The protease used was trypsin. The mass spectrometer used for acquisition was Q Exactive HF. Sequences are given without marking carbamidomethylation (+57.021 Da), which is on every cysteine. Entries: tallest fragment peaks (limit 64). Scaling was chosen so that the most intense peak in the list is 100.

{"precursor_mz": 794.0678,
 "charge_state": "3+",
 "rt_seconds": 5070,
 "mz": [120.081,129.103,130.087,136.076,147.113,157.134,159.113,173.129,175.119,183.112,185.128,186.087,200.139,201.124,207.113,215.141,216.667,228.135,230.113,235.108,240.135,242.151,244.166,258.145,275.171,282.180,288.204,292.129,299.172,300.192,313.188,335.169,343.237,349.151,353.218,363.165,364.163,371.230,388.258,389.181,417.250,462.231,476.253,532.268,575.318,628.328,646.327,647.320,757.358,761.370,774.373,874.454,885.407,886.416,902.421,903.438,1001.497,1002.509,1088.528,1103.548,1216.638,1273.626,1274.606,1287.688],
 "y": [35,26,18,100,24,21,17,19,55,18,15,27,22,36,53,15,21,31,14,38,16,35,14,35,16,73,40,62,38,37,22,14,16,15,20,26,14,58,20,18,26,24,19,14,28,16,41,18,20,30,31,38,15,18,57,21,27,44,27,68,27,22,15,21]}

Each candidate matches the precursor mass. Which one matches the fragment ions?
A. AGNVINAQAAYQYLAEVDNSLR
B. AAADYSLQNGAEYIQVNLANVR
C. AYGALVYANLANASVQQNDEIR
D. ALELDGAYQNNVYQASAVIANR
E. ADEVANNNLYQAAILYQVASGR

AYGALVYANLANASVQQNDEIR, choice C.

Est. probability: 99%
Interpreted peaks:
136.076	immonium Y
175.119	y1+
207.113	a2+
235.108	b2+
240.135	int. ASV-H2O
242.151	int. GAL
258.145	int. ASV
288.204	y2+
292.129	b3+
299.172	int. ANL
335.169	a4+
349.151	int. YAN
363.165	b4+
417.250	y3+
462.231	int. YANL
476.253	b5+
532.268	y4+
575.318	b6+
646.327	y5+
757.358	y6-NH3+
774.373	y6+
885.407	y7-NH3+
902.421	y7+
903.438	y16++
1001.497	y8+
1088.528	y9+
1273.626	y11+